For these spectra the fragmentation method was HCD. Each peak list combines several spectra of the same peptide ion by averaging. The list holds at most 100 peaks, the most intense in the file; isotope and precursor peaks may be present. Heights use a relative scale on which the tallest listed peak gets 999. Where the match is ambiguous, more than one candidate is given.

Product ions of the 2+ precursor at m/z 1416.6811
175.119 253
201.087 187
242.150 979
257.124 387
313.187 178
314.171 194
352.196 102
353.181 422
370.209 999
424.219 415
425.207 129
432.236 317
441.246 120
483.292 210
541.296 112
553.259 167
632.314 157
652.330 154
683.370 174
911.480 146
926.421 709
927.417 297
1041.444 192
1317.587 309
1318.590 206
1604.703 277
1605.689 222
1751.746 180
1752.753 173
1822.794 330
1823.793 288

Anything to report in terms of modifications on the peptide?
None.

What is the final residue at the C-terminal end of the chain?
Arginine, written R.

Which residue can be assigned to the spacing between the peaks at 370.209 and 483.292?
The two peaks differ by 113.083; this matches leucine or isoleucine (L/I), residue mass 113.084.

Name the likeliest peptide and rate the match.
IQQLAEVEVAFTADYIDYMAEWAR
Probability: 0.99

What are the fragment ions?
| m/z | ion |
|---|---|
| 175.119 | y1 |
| 432.236 | y3 |
| 632.314 | y5 |
| 926.421 | y7 |
| 1041.444 | y8 |
| 1317.587 | y10 |
| 1604.703 | y13 |
| 1751.746 | y14 |
| 1822.794 | y15 |
| 242.150 | b2 |
| 370.209 | b3 |
| 483.292 | b4 |
| 683.370 | b6 |
| 911.480 | b8 |
| 352.196 | b3-H2O |
| 353.181 | b3-NH3 |
| 201.087 | AE internal |
| 257.124 | QQ internal |
| 313.187 | QLA internal |
| 314.171 | LAE internal |
| 441.246 | QQLA internal |
| 927.417 | y7 isotope |
| 1318.590 | y10 isotope |
| 1605.689 | y13 isotope |
| 1752.753 | y14 isotope |
| 1823.793 | y15 isotope |